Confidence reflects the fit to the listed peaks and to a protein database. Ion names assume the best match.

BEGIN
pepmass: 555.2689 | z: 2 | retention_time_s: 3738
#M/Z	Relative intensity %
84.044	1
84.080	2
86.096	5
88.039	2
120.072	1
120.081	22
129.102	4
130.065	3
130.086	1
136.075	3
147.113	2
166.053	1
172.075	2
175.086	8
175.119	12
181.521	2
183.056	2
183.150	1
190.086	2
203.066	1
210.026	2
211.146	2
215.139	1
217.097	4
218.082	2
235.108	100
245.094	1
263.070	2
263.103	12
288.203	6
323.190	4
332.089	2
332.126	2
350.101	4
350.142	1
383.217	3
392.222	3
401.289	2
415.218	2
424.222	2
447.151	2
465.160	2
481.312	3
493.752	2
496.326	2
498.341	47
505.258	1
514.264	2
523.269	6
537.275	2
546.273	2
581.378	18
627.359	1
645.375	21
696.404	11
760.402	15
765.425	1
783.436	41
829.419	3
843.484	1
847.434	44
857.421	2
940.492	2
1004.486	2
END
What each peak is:
- 175.119: y1 +R
- 288.203: y2 +L
- 401.289: y3 +L
- 498.341: y4 +P
- 645.375: y5 +M[Oxidation]
- 323.190: y5^2
- 760.402: y6 +D
- 847.434: y7 +S
- 424.222: y7^2
- 263.103: b2 +DF
- 465.160: b4 +SD
- 481.312: y4-NH3
- 581.378: y5-CH4SO
- 696.404: y6-CH4SO
- 783.436: y7-CH4SO
- 829.419: y7-H2O
- 392.222: y7-CH4SO^2
- 415.218: y7-H2O^2
- 245.094: b2-H2O
- 332.126: b3-H2O
- 447.151: b4-H2O
- 88.039: a1
- 235.108: a2
- 523.269: p-CH4SO^2
- 183.150: int. PL-CO
- 203.066: int. SD
- 211.146: int. PL
- 263.070: int. DM[Oxidation]
- 332.089: int. SDM[Oxidation]-H2O
- 350.101: int. SDM[Oxidation]
- 86.096: imm L/I
- 120.081: imm F
Candidates, best first:
  DFSDM[Oxidation]PLLR	very strong, 99%
Molecular formula: C48H76N12O16S
Matched intensity: 85%
Bond coverage: 7 of 8
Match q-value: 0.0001
Order not shown by the fragments: D1-F2

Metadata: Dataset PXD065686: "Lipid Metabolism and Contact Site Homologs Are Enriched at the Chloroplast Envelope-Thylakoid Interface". Organism of origin: Lathyrus oleraceus. Experimental condition: material: chloroplast membrane fraction; extract: sucrose gradient membrane fraction, in-gel tryptic digest. Digestion enzyme: trypsin. Mass spectrometer used: Orbitrap Eclipse.